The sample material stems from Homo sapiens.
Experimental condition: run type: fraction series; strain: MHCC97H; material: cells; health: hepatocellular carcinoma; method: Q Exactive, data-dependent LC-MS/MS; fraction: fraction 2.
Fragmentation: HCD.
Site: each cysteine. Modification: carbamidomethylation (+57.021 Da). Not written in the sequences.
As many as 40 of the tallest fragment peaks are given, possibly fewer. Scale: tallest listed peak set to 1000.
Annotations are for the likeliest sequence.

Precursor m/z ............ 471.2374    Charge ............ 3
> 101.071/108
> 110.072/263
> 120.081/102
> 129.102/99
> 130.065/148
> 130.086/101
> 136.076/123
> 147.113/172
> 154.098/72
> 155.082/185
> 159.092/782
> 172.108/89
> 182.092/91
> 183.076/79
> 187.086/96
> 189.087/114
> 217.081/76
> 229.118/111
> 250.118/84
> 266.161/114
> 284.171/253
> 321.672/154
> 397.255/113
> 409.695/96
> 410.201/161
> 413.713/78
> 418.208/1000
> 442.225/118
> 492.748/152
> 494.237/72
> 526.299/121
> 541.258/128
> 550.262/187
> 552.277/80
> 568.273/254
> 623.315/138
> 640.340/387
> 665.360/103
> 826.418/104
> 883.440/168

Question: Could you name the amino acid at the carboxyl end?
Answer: K (lysine).

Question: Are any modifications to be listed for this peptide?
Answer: The answer is no.

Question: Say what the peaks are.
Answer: 101.071 is a_1+, 110.072 is imm(H), 129.102 is y_1-H2O+, 130.086 is y_1-NH3+, 147.113 is y_1+, 159.092 is imm(W), 172.108 is a_2+, 182.092 is b_2-H2O+, 183.076 is b_2-NH3+, 189.087 is int(DT-CO), 217.081 is int(DT), 229.118 is int(LD), 266.161 is y_2-H2O+, 284.171 is y_2+, 397.255 is y_3+, 410.201 is b_4-H2O+, 413.713 is y_6++, 442.225 is y_7++, 492.748 is y_8++, 494.237 is int(NELH), 526.299 is y_4+, 541.258 is y_9-H2O++, 550.262 is y_9++, 568.273 is b_6-H2O+, 623.315 is y_5-NH3+, 640.340 is y_5+, 826.418 is y_6+, 883.440 is y_7+

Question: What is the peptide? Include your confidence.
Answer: QALDTGWNELHK (very strong)